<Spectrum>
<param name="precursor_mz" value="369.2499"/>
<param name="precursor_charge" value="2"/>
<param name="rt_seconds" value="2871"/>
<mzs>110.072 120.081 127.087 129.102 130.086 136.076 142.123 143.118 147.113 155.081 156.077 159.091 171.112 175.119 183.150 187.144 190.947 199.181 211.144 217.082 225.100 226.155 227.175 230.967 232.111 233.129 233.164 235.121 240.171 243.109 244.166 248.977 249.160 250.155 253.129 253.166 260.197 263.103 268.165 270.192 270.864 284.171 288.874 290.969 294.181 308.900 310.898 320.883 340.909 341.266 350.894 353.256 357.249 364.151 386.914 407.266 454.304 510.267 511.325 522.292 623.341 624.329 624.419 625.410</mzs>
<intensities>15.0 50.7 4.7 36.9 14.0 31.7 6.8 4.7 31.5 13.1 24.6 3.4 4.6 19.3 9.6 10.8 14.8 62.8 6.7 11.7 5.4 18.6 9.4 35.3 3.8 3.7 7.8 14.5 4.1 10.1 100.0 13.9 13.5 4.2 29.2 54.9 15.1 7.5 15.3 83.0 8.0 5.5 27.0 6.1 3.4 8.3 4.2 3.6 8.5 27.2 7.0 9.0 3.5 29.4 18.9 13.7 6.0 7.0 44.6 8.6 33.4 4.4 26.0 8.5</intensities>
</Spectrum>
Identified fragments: 147.11: y1, 244.17: y2, 357.25: y3, 454.30: y4, 511.33: y5, 227.18: b2, 129.10: y1-H2O, 130.09: y1-NH3, 226.16: y2-H2O, 199.18: a2, 268.17: int LGP
Leading candidate: ILGPLPK
ID confidence: secure
Modifications: none | Chemical formula: C36H64N8O8 | Calculated monoisotopic mass: 736.4847 Da | Precursor mass error: +0.7 ppm | Explained intensity: 30% | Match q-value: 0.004 | From protein: Dual specificity protein kinase CLK1 (CLK1, P49759) | Protein positions: 394-400 | Neutral mass: 736.485 Da

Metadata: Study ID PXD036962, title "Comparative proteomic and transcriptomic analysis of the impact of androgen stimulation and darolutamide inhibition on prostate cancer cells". Sample species: Homo sapiens. The peptides come from proteins digested with trypsin. Instrument used: Q Exactive Plus. Fragmentation used: HCD.